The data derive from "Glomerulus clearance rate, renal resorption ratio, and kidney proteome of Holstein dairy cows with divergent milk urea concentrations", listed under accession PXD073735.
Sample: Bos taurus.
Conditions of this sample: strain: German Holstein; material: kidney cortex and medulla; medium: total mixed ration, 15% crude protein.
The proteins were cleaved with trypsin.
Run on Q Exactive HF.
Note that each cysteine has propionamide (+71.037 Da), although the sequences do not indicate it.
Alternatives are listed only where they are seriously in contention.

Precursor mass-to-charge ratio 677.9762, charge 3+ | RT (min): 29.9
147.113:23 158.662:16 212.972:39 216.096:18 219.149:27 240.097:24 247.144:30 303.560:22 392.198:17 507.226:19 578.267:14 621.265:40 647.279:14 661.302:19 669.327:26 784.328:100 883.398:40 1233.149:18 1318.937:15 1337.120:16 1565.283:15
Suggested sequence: VFQSNTSQEQVYNDCAK (fairly confident)
Chemical formula: C85H130N24O32S | Calculated monoisotopic mass: 2030.9004 Da | Precursor error: +3.1 ppm | Matched intensity: 57% | Backbone bonds with an ion: 7 of 16 | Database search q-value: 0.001 | Protein match: Kinesin-like protein (KIF5B, A0A3Q1MXL6) | Position in protein: 51-67 | Observed mass: 2030.907 Da | Residues whose order the peaks leave open: V1-F2, Q3-Q10, C15-A16
Fragment ions: 147.113 [y(1)] | 216.096 [internal-QS] | 219.149 [a(2)] | 247.144 [b(2)] | 392.198 [y(3)] | 507.226 [y(4)] | 621.265 [y(5)] | 784.328 [y(6)] | 883.398 [y(7)]